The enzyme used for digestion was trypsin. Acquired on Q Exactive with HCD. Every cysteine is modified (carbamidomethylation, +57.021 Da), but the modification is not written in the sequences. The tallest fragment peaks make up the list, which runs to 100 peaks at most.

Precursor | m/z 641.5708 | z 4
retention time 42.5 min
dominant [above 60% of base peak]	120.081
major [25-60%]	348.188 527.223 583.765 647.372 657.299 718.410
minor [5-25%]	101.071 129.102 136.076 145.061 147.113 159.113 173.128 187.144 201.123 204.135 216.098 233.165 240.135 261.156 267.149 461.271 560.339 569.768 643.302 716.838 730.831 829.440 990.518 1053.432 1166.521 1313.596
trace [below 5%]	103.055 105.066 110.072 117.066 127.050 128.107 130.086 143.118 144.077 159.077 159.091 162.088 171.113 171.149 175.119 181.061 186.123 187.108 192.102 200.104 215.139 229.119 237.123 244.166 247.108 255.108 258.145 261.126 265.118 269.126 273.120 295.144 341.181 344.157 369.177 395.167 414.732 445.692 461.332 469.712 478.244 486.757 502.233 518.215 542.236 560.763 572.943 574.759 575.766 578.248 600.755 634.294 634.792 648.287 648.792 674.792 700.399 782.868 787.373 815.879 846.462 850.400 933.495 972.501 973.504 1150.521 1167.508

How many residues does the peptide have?
Peptide length = 25 residues.

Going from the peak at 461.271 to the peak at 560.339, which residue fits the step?
Difference 99.068, in line with valine (V) (residue mass 99.068).

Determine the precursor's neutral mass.
2562.254 Da. Working: subtract the proton mass 1.00728 from the m/z, then multiply by 4.

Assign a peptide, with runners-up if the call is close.
- YTIHGHGGDDIFFLGSQASVLSGGK (confidence 99%)

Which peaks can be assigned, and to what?
120.081: immonium F, 527.223: b10 2+, 657.299: b12 2+, 583.765: b11 2+, 647.372: y7, 348.188: y4, 718.410: y8, 461.271: y5, 730.831: b13 2+, 261.156: y3, 136.076: immonium Y, 173.128: int LS-CO, 129.102: y1-H2O, 101.071: immonium Q, 560.339: y6, 990.518: y11, 187.144: int TI-CO, 201.123: int LS, 147.113: y1, 145.061: int GS, 216.098: int SQ, 204.135: y2, 1166.521: b11, 240.135: int LGS-H2O, 829.440: y9-NH3, 1313.596: b12, 1053.432: b10, 267.149: int FF-CO, 255.108: int GSQ-H2O, 130.086: y1-NH3, 265.118: b2, 127.050: int GS-H2O, 414.732: y9-H2O 2+, 518.215: b10-H2O 2+, 846.462: y9, 171.113: int LG, 187.108: y2-NH3, 110.072: immonium H, 215.139: int TI, 933.495: y10, 815.879: b15 2+, 237.123: b6 3+, 486.757: y11-H2O 2+, 117.066: int GS-CO, 787.373: b14 2+, 295.144: int FF, 186.123: y2-H2O, 273.120: int GSQ, 648.792: b12-H2O 2+ 13C, 247.108: b2-H2O, 229.119: int DI, 648.287: b12-H2O 2+, 143.118: int LG-CO, 258.145: int LGS, 574.759: b11-H2O 2+, 469.712: b9 2+, 973.504: y11-NH3, 344.157: int GSQA, 159.077: int AS, 972.501: y11-H2O, 200.104: int QA, 850.400: b16-H2O 2+, 700.399: y8-H2O

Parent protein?
Uncharacterized protein (LOC106570873, A0ABM3CXL7), residues 794 to 818.

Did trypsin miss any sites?
None were missed.

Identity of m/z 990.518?
The m/z 990.518 peak is y11, meaning the last 11 residues (GSQASVLSGGK), charge 1+.

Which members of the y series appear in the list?
y1, y2, y3, y4, y5, y6, y7, y8, y9, y10 and y11.